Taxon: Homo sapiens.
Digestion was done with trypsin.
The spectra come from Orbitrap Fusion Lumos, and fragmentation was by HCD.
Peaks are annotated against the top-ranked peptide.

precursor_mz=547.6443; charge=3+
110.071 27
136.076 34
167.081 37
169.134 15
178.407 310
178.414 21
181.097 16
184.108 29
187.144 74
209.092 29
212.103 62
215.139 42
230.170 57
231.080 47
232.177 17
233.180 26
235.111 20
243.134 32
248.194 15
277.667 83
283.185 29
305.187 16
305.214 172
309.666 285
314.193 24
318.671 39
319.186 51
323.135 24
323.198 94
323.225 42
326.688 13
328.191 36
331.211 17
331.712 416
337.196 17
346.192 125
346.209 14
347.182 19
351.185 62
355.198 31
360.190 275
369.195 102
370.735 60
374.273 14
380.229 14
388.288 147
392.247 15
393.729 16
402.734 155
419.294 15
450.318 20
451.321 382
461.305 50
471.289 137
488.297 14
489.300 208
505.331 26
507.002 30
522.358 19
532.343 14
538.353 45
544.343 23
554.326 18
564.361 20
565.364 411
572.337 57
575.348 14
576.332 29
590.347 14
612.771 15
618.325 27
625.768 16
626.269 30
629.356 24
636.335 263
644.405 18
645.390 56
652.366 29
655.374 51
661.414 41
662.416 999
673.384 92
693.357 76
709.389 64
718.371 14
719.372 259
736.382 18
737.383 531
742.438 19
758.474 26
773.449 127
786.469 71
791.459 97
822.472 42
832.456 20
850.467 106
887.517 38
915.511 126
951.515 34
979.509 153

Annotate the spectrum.
451.321 is y1 | 565.364 is y2 | 283.185 is y2++ | 662.416 is y3 | 331.712 is y3++ | 791.459 is y4 | 489.300 is b2 | 636.335 is b3 | 737.383 is b4 | 850.467 is b5 | 979.509 is b6 | 644.405 is y3-H2O | 645.390 is y3-NH3 | 323.198 is y3-NH3++ | 773.449 is y4-H2O | 887.517 is y5-NH3 | 471.289 is b2-H2O | 572.337 is b3-CH4SO | 618.325 is b3-H2O | 673.384 is b4-CH4SO | 719.372 is b4-H2O | 786.469 is b5-CH4SO | 832.456 is b5-H2O | 915.511 is b6-CH4SO | 374.273 is a1 | 461.305 is a2 | 709.389 is a4 | 822.472 is a5 | 951.515 is a6 | 184.108 is int PN-CO | 187.144 is int TL-CO | 212.103 is int PN | 215.139 is int TL | 243.134 is int LE | 305.214 is whole tag

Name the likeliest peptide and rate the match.
[TMTpro]-PSM[Oxidation]TLEPNK[TMTpro]
Match confidence: high